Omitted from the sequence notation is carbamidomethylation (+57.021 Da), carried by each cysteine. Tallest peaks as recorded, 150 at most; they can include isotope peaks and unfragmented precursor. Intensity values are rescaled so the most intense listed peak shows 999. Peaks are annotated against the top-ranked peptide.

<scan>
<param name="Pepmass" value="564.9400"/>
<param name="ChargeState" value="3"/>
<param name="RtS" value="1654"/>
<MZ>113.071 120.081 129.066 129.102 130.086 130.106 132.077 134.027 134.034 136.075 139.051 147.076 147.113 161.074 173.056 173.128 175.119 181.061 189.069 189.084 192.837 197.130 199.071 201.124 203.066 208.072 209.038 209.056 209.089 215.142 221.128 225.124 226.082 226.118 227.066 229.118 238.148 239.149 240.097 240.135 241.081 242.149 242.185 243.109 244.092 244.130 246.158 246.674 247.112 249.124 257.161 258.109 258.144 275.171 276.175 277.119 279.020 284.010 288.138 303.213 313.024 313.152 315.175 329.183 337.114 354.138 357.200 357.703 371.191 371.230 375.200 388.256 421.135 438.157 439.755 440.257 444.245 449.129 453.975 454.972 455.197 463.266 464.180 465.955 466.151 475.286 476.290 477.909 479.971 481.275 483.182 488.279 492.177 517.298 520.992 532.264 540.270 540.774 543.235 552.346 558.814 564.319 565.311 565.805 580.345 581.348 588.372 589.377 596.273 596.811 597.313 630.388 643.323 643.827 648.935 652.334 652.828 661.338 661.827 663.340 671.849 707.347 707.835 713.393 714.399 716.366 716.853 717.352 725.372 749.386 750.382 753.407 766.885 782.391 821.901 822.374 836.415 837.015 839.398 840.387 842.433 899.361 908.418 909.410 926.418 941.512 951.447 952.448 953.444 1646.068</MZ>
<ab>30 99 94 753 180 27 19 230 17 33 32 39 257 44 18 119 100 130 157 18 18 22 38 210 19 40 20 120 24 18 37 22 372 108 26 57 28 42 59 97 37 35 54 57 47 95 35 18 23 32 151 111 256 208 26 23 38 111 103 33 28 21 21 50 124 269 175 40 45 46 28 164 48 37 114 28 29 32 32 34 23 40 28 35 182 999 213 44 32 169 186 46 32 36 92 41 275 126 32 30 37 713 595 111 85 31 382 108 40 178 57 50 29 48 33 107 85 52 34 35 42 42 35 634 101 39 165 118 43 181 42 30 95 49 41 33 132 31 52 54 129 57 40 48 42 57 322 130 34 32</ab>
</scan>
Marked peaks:
- 129.102: y_1-H2O
- 226.082: b_2-H2O
- 951.447: y_8
- 540.270: y_9++
- 354.138: b_3-H2O
- 147.113: y_1
- 258.144: y_2-H2O
- 483.182: b_4-H2O
- 749.386: y_6
- 130.086: y_1-NH3
- 596.811: y_10++
- 716.853: y_12-NH3++
- 836.415: y_7
- 952.448: y_8 13C
- 540.774: y_9++ 13C
- 717.352: y_12-NH3++ 13C
- 652.334: y_11-H2O++
- 652.828: y_11-NH3++
- 597.313: y_10++ 13C
- 840.387: b_7-NH3
- 661.338: y_11++
- 839.398: b_7-H2O
- 782.391: y_13++
- 244.092: b_2
- 371.230: y_3-H2O
- 371.191: int(QEL)
- 725.372: y_12++
- 926.418: b_8-H2O
- 596.273: b_5-H2O
- 716.366: y_12-H2O++
- 953.444: y_8 13C2
- 444.245: int(LKDS)
- 375.200: y_6++
- 130.106: y_1-H2O 13C
- 227.066: b_2-NH3
Best match: ENQELKDSCISLQ[Deamidated]K - 0.98
Calculated monoisotopic mass: 1691.8036 Da | Share of listed intensity explained: 32% | From protein: Calcium-binding and coiled-coil domain-containing protein 2 (CALCOCO2, Q13137) | Location: 155-168 | Organism: Homo sapiens | Neutral mass: 1691.798 Da | Residues the ladder does not order: C9-Q13

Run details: The analysed material came from Homo sapiens. The proteins were cleaved with trypsin. Fragmentation: HCD.